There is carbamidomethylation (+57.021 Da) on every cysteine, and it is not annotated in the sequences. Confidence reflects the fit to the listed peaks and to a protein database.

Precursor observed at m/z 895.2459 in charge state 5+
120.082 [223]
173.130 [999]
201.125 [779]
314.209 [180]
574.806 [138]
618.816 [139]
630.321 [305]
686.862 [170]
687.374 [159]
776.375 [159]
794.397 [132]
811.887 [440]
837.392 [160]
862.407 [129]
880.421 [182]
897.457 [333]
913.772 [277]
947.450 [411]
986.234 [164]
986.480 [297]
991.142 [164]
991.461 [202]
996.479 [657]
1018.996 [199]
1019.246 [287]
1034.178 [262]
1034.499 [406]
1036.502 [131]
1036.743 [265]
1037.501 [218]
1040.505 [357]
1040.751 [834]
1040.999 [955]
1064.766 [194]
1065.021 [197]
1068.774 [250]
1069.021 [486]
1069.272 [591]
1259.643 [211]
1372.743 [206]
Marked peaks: 794.397: y(6), 1037.501: y(8), 618.816: y(10)^2, 811.887: y(14)^2, 862.407: y(15)^2, 913.772: y(24)^3, 947.450: y(25)^3, 996.479: y(26)^3, 1034.178: y(27)^3, 201.125: b(2), 314.209: b(3), 1259.643: b(11), 630.321: b(11)^2, 1372.743: b(12), 686.862: b(12)^2, 776.375: y(6)-H2O, 173.130: a(2), 120.082: imm. F
Putative peptide: SLISMDEINKQLIFTTEDNGKENKTPSSDAQDKQFGTWR (prob. 0.90)
PTMs: none
Precursor mass error: +7.4 ppm
Share of listed intensity explained: 46%
Source protein: Translin-associated protein X (TSNAX, Q99598)
Protein positions: 141-179
Protein's organism: Homo sapiens
Precursor neutral mass: 4471.193 Da

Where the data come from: The sample material stems from Homo sapiens. Recorded for this sample: extract: whole proteome; method: triplex SILAC (light/medium/heavy), basic reversed-phase fractionation, Q Exactive; silac mix: light DMSO, medium lenalidomide 1 uM, heavy lenalidomide 10 uM; fraction: 19. The peptides result from digestion with trypsin. Fragmentation technique: HCD.